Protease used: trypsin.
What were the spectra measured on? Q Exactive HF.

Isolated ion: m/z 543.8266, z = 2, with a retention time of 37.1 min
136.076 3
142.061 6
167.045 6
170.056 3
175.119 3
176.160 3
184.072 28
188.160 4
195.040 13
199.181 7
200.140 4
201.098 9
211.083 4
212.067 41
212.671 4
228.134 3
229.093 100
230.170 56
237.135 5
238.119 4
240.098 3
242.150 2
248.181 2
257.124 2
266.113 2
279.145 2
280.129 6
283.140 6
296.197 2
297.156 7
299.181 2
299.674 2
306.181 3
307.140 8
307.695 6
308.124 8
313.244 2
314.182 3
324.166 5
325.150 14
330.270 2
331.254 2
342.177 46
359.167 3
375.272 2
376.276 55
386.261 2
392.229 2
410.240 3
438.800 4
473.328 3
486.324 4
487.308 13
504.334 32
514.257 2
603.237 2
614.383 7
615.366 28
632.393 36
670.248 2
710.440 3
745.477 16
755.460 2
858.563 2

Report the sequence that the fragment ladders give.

Neutral precursor mass: 1085.639 Da, from m/z 543.8266 at charge 2+.

Starting from water plus a proton (19.018), the y series reads from the C-terminus:
y1 376.276: +357.258 = K(+229.16)
y2 504.334: +128.058 = Q
y3 632.393: +128.059 = Q
y4 745.477: +113.084 = L/I
y5 858.563: +113.086 = L/I
The last y ion falls 228.08 short of MH+, which corresponds to a mass that would fit M + P, or N + N

b ions, from the N-terminus, starting at a proton (1.007):
b2 229.093: +228.086 = a mass that would fit M + P, or N + N
b3 342.177: +113.084 = L/I

The steps fix <228.086>LLQQK(+229.16), where a mass stands for residues that they leave open. I and L are not distinguished.

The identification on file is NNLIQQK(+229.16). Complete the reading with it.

NN accounts for the 228.086 gap (calc. 228.086).
Calculated mass 1085.640 Da; observed 1085.639 Da.

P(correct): 99%
Marked peaks: 200.140 internal NL-CO; 201.098 a2; 211.083 b2-H2O; 212.067 b2-NH3; 228.134 internal NL; 229.093 b2; 230.170 tag ion; 242.150 internal IQ; 257.124 internal QQ; 314.182 a3; 324.166 b3-H2O; 325.150 b3-NH3; 342.177 b3; 376.276 y1; 486.324 y2-H2O; 487.308 y2-NH3; 504.334 y2; 614.383 y3-H2O; 615.366 y3-NH3; 632.393 y3; 745.477 y4; 858.563 y5